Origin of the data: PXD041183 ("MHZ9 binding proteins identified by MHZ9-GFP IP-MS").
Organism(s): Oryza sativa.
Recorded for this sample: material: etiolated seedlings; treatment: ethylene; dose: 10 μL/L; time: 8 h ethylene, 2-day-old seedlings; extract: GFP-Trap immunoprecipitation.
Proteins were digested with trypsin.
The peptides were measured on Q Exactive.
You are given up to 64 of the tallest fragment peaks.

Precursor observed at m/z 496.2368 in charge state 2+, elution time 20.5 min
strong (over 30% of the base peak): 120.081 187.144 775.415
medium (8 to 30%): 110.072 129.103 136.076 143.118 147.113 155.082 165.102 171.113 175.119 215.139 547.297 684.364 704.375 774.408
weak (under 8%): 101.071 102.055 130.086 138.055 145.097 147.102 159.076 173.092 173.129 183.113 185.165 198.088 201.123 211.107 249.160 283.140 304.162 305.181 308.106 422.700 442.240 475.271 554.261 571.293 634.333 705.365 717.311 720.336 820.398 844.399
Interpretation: FC(+57.02)LEHGTK - high, 99%
Mods: carbamidomethylation on C2
Monoisotopic mass: 990.4593 Da
Precursor error: -0.3 ppm
Share of listed intensity explained: 31%
Bonds covered: 6 of 7
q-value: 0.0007
Neutral mass: 990.459 Da
Order not fixed by the main ion series: G6-T7
Fragment matches:
- imm F, 120.08
- imm H, 110.07
- y1-H2O+, 129.10
- y6+, 684.36
- y1+, 147.11
- b2+, 308.11
- y7+, 844.40
- y5+, 571.29
- y1-NH3+, 130.09
- y4+, 442.24
- y5-NH3+, 554.26
- y7++, 422.70
- y3+, 305.18
- imm E, 102.06